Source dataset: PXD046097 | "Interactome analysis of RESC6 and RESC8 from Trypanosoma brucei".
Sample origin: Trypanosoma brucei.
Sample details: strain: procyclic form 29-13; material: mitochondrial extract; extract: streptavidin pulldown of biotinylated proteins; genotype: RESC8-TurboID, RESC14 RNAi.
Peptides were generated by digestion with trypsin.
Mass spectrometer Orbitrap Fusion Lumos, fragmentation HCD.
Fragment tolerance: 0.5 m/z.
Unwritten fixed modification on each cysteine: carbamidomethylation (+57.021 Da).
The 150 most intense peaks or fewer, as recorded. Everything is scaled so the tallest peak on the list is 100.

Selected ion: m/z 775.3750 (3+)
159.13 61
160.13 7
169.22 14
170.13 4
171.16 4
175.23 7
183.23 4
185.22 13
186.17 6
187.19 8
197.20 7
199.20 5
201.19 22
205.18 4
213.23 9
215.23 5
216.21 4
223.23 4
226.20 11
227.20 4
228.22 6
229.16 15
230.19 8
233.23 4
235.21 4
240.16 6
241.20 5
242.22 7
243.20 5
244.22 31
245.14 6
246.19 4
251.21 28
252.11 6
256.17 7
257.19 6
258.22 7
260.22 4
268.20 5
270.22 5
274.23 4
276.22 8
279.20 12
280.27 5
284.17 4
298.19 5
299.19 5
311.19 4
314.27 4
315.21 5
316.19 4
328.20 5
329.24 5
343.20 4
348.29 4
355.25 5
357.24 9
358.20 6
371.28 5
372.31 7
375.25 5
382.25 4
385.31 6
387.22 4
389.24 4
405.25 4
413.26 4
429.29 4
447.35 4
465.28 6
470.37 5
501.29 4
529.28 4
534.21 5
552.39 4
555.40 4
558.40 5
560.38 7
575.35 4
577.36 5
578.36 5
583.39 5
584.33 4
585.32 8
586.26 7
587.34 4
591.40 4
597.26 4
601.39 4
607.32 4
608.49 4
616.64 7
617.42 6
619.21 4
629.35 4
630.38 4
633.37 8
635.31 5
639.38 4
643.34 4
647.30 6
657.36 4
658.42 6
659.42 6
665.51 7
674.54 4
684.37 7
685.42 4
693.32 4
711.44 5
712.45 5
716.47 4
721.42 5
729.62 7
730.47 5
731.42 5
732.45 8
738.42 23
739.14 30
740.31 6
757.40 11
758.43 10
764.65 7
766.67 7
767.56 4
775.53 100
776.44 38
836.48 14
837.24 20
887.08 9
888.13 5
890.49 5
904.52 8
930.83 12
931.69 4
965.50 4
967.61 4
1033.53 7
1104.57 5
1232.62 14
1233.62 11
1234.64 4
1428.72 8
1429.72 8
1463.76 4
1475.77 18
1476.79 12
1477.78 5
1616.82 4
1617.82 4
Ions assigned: 244.22: y(2)+, 372.31: y(3)+, 501.29: y(4)+, 558.40: y(5)+, 721.42: y(6)+, 1475.77: y(12)+, 836.48: y(14)++, 887.08: y(15)++, 930.83: y(16)++, 279.20: b(2)+, 465.28: b(3)+, 226.20: y(2)-H2O+, 355.25: y(3)-NH3+, 534.21: b(4)-H2O+, 635.31: b(5)-H2O+, 251.21: a(2)+, 159.13: imm. W, 1476.79: y(12)+ isotope
Peptide candidates: {"DYWSTPVPWADREYGEKPK": "99%"}
Mods: none; Elemental formula: C108H150N26O32; Mass error: +5.3 ppm; Share of listed intensity explained: 21%; Cleavages seen: 10 of 18; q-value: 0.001; Organism: Trypanosoma brucei; Order not shown by the fragments: D1-Y2, P6-V7, P8-E13, P18-K19